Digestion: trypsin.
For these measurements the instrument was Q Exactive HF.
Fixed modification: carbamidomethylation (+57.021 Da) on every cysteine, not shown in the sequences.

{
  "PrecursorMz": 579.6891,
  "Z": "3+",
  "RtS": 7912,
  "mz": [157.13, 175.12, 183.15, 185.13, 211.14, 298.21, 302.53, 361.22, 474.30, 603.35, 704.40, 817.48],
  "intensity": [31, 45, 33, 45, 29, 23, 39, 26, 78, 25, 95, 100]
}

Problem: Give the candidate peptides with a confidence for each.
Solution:
1. LALLGLEPLLTELSVR 0.99

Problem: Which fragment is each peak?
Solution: 175.12: y1+; 361.22: y3+; 474.30: y4+; 603.35: y5+; 704.40: y6+; 817.48: y7+; 185.13: b2+; 298.21: b3+; 157.13: a2+; 183.15: int PL-CO; 211.14: int PL